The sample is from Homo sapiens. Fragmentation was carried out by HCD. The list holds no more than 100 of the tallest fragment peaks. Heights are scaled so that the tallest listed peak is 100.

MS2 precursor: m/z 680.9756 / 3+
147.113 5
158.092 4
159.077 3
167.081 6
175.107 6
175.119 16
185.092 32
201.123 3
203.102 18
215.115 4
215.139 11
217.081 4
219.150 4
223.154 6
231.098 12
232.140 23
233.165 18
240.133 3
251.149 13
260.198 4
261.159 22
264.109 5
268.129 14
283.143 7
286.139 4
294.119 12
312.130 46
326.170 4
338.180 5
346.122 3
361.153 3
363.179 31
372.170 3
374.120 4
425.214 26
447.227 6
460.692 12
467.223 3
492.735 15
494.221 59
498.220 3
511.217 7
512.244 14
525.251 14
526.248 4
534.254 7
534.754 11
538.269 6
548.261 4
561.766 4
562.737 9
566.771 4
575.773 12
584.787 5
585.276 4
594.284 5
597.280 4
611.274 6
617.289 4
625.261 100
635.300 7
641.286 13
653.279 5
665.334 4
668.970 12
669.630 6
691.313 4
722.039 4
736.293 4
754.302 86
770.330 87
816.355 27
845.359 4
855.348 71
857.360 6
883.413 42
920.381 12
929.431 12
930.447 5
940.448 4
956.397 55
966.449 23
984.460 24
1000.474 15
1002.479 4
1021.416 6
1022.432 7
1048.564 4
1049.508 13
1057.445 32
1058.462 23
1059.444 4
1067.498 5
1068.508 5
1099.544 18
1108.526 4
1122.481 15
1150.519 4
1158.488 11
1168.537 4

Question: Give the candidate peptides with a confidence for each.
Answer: SSHISEELTTTTEMMMGR
Certainty: 0.99

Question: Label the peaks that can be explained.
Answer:
158.092: y(1)-NH3
175.107: internal-TT-CO
175.119: y(1)
185.092: internal-TT-H2O
201.123: internal-IS
203.102: internal-TT
215.115: y(2)-NH3
215.139: internal-LT
217.081: internal-SE
223.154: internal-HI-CO
231.098: internal-TE
232.140: y(2)
251.149: internal-HI
294.119: b(3)-H2O
312.130: b(3)
338.180: internal-SHI
346.122: internal-SEE
363.179: y(3)
425.214: b(4)
467.223: internal-HISE
492.735: b(9)^2
494.221: y(4)
512.244: b(5)
534.254: b(10)-H2O^2
625.261: y(5)
635.300: b(12)-H2O^2
641.286: b(6)
736.293: y(6)-H2O
754.302: y(6)
770.330: b(7)
855.348: y(7)
883.413: b(8)
956.397: y(8)
966.449: b(9)-H2O
984.460: b(9)
1057.445: y(9)
1067.498: b(10)-H2O
1068.508: b(10)-H2O+i
1158.488: y(10)
1168.537: b(11)-H2O

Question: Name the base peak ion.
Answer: The ion y(5) accounts for m/z 625.261: the last 5 residues (MMMGR), charge 1+.